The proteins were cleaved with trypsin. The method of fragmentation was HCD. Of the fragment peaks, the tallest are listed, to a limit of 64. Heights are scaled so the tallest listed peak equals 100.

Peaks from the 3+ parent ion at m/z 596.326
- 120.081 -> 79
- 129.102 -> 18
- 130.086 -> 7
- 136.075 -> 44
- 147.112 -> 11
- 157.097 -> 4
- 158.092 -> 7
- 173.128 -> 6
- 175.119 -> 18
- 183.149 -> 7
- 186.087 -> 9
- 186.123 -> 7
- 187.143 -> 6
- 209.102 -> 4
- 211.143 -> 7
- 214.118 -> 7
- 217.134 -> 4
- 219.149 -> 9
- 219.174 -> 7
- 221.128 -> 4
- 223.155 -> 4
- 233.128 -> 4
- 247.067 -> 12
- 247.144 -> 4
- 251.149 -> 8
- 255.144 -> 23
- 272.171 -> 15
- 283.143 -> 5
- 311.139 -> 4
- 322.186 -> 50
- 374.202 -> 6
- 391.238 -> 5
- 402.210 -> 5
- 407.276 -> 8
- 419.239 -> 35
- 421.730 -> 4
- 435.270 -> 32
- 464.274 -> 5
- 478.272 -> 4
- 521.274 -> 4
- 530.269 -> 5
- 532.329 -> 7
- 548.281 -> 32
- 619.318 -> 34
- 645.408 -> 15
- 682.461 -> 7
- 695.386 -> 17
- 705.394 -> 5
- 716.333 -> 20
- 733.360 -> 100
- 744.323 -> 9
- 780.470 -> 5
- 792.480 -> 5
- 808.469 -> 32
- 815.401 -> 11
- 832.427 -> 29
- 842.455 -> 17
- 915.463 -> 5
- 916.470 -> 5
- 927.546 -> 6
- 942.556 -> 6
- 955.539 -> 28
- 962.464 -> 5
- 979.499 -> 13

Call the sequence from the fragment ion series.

A neutral mass of 1785.956 Da follows from the precursor at m/z 596.326 with charge 3+.

With water plus a proton (19.018) as the starting point, the y ladder from the C-terminus reads:
y1 175.119: +156.101 = R
y2 272.171: +97.052 = P
y3 419.239: +147.068 = F
y4 548.281: +129.042 = tentatively E
y5 619.318: +71.037 = A
y6 733.360: +114.042 = N
y7 832.427: +99.067 = V
y8 979.499: +147.072 = F
Gap from the last y ion to MH+: 807.46 = an unassigned stretch

Reading from the N-terminal end, the b series starts at a proton (1.007):
b ion 322.186: +321.179 = an unassigned stretch
b ion 435.270: +113.084 = L/I
b ion 645.408: +210.138 = a gap that fits L/I + P (order open)
b ion 808.469: +163.061 = Y
b ion 955.539: +147.070 = F

These steps get as far as <321.179>L<210.138>YFVNA<129.042>FPR, leaving the gaps open. I and L are not distinguished.

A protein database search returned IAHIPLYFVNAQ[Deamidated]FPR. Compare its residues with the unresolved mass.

IAH weighs 321.180, for the gap of 321.179.
PL weighs 210.137, for the gap of 210.138.
Q[Deamidated] weighs 129.043, for the gap of 129.042.
Calculated mass 1785.957 Da; observed 1785.956 Da.

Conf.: high, 99%
Marked peaks: 733.360 y_6, 120.081 F immonium, 322.186 b_3, 136.075 Y immonium, 419.239 y_3, 619.318 y_5, 548.281 y_4, 435.270 b_4, 808.469 b_7, 832.427 y_7, 955.539 b_8, 255.144 y_2-NH3, 716.333 y_6-NH3, 175.119 y_1, 272.171 y_2, 645.408 b_6, 979.499 y_8, 815.401 y_7-NH3, 219.149 int(FV-CO), 186.087 int(NA), 407.276 a_4, 251.149 int(HI), 186.123 int(VN-CO), 158.092 y_1-NH3, 183.149 int(IP-CO), 214.118 int(VN), 211.143 int(IP), 927.546 a_8, 283.143 int(YF-CO), 962.464 y_8-NH3, 402.210 y_3-NH3, 530.269 y_4-H2O, 780.470 a_7, 521.274 int(PLYF), 223.155 int(HI-CO), 478.272 b_8²⁺, 311.139 int(YF), 247.144 int(FV), 209.102 int(AH)